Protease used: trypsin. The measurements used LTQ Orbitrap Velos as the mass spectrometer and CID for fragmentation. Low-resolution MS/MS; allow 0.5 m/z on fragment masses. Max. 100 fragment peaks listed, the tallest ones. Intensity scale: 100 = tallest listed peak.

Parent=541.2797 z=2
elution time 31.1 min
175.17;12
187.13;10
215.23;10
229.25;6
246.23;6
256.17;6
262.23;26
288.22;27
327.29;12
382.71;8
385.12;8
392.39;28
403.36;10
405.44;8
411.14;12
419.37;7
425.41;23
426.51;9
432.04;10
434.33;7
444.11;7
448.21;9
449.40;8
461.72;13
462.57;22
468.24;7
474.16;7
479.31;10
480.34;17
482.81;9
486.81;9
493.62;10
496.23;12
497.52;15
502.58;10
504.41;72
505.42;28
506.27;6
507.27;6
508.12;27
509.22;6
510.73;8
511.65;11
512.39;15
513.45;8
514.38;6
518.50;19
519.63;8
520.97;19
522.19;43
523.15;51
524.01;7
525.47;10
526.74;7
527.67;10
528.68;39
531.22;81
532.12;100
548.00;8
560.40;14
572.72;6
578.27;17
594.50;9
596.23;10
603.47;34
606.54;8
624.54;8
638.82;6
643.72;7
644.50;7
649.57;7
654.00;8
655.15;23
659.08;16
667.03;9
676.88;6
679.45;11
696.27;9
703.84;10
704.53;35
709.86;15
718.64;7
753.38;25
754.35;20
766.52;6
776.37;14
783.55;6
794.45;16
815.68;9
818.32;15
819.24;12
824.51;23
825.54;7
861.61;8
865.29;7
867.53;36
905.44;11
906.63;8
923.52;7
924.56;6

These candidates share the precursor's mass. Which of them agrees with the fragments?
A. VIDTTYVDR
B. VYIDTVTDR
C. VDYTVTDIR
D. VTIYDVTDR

Candidate C. Tally of matched b and y ions: 3 for A, 2 for B, 13 for C and 2 for D.

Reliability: 99%
Assignments: 175.17: y(1); 288.22: y(2); 403.36: y(3); 504.41: y(4); 603.47: y(5); 704.53: y(6); 867.53: y(7); 434.33: y(7)(2+); 215.23: b(2); 479.31: b(4); 578.27: b(5); 679.45: b(6); 794.45: b(7); 560.40: b(5)-18; 187.13: a(2); 532.12: precursor-18(2+); 505.42: y(4)+i